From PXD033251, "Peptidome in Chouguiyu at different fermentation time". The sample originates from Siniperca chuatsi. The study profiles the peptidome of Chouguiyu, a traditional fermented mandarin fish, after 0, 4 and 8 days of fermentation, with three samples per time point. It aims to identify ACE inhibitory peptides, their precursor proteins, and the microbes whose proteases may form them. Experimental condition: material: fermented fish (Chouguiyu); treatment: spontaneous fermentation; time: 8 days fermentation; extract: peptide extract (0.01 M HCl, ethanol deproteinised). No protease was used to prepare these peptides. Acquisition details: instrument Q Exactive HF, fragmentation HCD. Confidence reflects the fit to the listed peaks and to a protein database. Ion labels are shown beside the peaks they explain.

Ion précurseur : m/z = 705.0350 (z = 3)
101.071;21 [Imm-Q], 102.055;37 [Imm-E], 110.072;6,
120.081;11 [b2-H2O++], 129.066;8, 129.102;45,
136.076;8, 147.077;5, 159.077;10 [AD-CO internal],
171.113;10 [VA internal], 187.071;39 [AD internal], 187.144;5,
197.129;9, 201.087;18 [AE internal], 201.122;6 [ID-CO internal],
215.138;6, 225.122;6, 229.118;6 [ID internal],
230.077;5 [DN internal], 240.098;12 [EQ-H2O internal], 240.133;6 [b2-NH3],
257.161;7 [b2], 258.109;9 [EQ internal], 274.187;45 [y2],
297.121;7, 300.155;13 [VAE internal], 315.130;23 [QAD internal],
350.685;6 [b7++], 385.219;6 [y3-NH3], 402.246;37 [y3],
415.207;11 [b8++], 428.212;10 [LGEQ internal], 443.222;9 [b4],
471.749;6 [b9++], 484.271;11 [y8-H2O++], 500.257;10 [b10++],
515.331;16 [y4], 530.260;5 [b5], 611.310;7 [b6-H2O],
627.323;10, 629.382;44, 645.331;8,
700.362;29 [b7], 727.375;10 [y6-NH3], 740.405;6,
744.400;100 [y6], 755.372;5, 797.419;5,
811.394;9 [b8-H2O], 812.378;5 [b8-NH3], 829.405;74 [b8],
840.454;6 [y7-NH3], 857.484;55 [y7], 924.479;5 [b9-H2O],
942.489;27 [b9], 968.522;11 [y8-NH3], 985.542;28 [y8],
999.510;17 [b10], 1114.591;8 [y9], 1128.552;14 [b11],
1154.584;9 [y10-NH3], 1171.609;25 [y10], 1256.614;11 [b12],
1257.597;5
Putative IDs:
1. KQADSVAELGEQIDNLQRV, high, 99%
Modified residues: none
Calculated mass: 2112.0811 Da
Mass error: +1.0 ppm
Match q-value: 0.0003